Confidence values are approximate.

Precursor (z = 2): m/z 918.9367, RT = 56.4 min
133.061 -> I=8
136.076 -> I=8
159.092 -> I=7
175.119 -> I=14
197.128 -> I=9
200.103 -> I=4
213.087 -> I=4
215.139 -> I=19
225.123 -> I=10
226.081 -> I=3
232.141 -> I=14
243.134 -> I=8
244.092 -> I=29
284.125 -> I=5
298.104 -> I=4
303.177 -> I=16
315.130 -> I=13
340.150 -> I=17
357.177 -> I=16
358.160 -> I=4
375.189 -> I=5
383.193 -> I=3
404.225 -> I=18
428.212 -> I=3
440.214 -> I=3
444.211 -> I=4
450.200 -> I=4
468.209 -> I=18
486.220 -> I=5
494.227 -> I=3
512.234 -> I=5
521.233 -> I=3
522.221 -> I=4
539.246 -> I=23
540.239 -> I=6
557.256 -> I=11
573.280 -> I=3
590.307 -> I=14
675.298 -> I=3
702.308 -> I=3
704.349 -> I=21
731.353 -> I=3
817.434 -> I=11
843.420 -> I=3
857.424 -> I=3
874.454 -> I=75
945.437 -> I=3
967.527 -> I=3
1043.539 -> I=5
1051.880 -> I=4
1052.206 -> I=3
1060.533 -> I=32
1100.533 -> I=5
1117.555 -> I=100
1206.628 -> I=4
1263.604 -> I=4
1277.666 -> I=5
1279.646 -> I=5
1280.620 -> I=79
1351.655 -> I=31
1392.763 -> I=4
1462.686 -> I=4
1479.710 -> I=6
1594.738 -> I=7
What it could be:
1) ELDQAYGWGLNWTAGR	99%
Modified residues: none; Bond coverage: 14 of 15; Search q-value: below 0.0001; From protein: Tellurium resistance protein terA (Partial) (terA, Q0RDE9); Protein positions: 210-225; Measured neutral mass: 1835.859 Da
Explained peaks:
y10	1117.555
y11	1280.620
y8	874.454
y9	1060.533
y12	1351.655
DQ internal	244.092
b5-18	539.246
y6	704.349
a2	215.139
y4	404.225
b4-18	468.209
b3-18	340.150
y3	303.177
LDQ internal	357.177
y1	175.119
y2	232.141
y5	590.307
DQA internal	315.130
y7	817.434
b5	557.256
b2-18	225.123
b2	243.134
imm Y	136.076
imm W	159.092
y14	1594.738
y13	1479.710
y10-17	1100.533
b4	486.220
b3	358.160
QA internal	200.103
y13-17	1462.686
b6-18	702.308
y13-18^2	731.353
y5-17	573.280
LDQA internal	428.212
y8-17	857.424

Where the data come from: Sample source (organism): Frankia alni ACN14a. Recorded for this sample: strain: ACN14a. The protease here was trypsin. The instrument in this experiment was Q Exactive.